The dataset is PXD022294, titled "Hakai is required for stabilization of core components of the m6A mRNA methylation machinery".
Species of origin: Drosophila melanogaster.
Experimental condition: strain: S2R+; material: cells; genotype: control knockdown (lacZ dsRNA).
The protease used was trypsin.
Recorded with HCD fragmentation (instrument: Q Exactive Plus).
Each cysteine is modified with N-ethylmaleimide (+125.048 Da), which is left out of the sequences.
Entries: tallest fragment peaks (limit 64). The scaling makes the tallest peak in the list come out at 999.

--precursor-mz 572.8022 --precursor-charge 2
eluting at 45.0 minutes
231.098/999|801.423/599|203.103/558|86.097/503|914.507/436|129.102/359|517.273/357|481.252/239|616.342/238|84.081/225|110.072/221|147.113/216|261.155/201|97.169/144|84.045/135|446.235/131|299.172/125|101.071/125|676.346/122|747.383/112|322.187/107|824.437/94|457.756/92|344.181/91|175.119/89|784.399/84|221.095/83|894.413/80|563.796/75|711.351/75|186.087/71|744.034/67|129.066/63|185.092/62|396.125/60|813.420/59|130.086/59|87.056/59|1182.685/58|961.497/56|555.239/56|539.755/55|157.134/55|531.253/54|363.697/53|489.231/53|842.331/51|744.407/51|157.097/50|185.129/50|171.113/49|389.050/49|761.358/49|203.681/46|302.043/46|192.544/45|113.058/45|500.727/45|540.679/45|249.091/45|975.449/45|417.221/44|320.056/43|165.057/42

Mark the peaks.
[(147.11, "y1 +K"), (261.16, "y2 +N"), (446.24, "y4 +GQ"), (517.27, "y5 +A"), (616.34, "y6 +V"), (744.41, "y7 +Q"), (801.42, "y8 +G"), (914.51, "y9 +I"), (457.76, "y9²⁺"), (231.10, "b2 +TE"), (344.18, "b3 +I"), (129.10, "y1-H2O"), (130.09, "y1-NH3"), (784.40, "y8-NH3"), (203.10, "a2"), (563.80, "p-H2O²⁺"), (129.07, "int. AG"), (171.11, "int. IG"), (186.09, "int. GQ"), (299.17, "int. IGQ"), (84.05, "Imm-E-H2O"), (84.08, "Imm-K-NH3"), (86.10, "Imm-L/I"), (87.06, "Imm-N"), (101.07, "Imm-Q")]

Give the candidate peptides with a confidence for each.
TEIGQVAGQNK [almost certain]

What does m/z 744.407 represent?
m/z 744.407 = y7; the last 7 residues (QVAGQNK), charge 1+.

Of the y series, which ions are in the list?
y1, y2, y4, y5, y6, y7, y8 and y9.